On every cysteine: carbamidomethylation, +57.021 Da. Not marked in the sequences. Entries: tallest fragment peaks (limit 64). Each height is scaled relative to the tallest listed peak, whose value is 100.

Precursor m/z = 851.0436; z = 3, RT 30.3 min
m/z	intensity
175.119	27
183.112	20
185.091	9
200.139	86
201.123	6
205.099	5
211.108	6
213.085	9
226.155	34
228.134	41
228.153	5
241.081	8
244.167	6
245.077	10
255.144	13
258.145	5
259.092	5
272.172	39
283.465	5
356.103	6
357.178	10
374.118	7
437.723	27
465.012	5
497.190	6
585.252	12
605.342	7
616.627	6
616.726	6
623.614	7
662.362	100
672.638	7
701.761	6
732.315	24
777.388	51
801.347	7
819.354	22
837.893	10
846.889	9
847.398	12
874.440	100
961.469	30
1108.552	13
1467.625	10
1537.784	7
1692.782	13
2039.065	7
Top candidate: NLEDEEEPKDEDFSPDGGYIPR
Probability: 0.99
Molecular formula: C109H159N27O44 | Calculated mass: 2550.1034 Da | Error: +2.2 ppm | Protein: Thioredoxin domain-containing protein 12 (TXNDC12, O95881) | Neutral mass: 2550.109 Da | Order not shown by the fragments: N1-L2, D4-E7, P8-K9, D10-D12, G18-I20
Fragment assignments: 175.12 is y1, 185.09 is int. SP, 200.14 is a2, 211.11 is b2-NH3, 213.09 is int. PD, 226.16 is int. PK, 228.13 is b2, 241.08 is int. EE-H2O, 245.08 is int. ED, 255.14 is y2-NH3, 259.09 is int. EE, 272.17 is y2, 357.18 is b3, 374.12 is int. EDE, 437.72 is y8²⁺, 585.25 is int. PKDED, 605.34 is y5, 662.36 is y6, 732.32 is y19³⁺, 777.39 is y7, 837.89 is y15-H2O²⁺, 846.89 is y15²⁺, 847.40 is y15²⁺ M+1, 874.44 is y8, 961.47 is y9, 1108.55 is y10, 1467.63 is y13, 1692.78 is y15

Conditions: The origin of the sample is Homo sapiens. Sample conditions: material: lung tissue; clinical group: lung squamous cell carcinoma tumor; method: label-free LC-MS/MS, Q Exactive, basic reversed-phase fractionation; fraction: bRPLC fraction 10. MS/MS fragmentation: HCD.